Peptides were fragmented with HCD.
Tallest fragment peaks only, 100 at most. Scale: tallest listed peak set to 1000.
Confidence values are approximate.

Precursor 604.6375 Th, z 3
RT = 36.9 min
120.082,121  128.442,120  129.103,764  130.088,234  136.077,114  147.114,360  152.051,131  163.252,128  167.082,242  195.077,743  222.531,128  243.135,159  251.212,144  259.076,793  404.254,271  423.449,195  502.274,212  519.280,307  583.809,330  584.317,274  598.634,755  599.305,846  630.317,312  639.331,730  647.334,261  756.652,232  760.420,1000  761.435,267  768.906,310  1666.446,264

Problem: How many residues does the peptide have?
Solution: A total of 15 residues.

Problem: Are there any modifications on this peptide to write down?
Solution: Yes (oxidation on M2).

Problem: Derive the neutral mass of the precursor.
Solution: 1810.891 Da, i.e. (m/z − 1.00728) × 3.

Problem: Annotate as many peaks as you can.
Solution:
147.114 y1
404.254 y4
519.280 y5
647.334 y6
760.420 y7
502.274 y9²⁺
583.809 y10²⁺
768.906 y13²⁺
129.103 y1-H2O
130.088 y1-NH3
630.317 y6-NH3
639.331 y11-NH3²⁺
259.076 b2-NH3
598.634 parent-H2O³⁺
243.135 int(LE)
136.077 imm Y

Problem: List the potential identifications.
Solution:
#1 QM[Oxidation]LEQYDKLQDGSIK, probability 0.99

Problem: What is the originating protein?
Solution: Protein-L-isoaspartate(D-aspartate) O-methyltransferase (PCMT1, P22061), residues 190 to 204.

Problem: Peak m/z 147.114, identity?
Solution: For m/z 147.114, the assignment is y1: the last residue (K), charge 1+.